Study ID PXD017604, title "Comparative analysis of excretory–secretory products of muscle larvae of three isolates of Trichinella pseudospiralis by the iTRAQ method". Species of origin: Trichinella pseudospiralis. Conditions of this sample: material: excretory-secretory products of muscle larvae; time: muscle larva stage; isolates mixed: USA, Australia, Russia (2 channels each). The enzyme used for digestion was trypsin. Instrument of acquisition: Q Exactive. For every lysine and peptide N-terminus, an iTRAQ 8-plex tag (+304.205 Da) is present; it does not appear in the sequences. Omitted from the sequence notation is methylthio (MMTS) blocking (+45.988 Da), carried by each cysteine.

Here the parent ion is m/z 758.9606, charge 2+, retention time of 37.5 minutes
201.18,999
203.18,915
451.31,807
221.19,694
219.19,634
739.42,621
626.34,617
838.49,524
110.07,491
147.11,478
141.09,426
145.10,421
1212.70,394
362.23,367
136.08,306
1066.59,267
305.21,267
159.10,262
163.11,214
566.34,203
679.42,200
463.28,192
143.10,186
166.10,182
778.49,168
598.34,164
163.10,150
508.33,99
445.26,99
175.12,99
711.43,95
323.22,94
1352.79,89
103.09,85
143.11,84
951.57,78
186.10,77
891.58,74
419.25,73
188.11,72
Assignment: GTYLVLDK
Reliability: 99%
Modifications: only the fixed ones | Calculated mass: 1515.9122 Da | Precursor mass error: -3.7 ppm | Share of listed intensity explained: 41% | Cleavages seen: 7 of 7 | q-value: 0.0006 | Precursor neutral mass: 1515.907 Da
Labelled peaks: imm. Y (136.08) | intact tag (305.21) | b1 (362.23) | b2-H2O (445.26) | y1 (451.31) | b2 (463.28) | y2 (566.34) | a3 (598.34) | b3 (626.34) | y3 (679.42) | a4 (711.43) | b4 (739.42) | y4 (778.49) | b5 (838.49) | y5 (891.58) | b6 (951.57) | b7 (1066.59)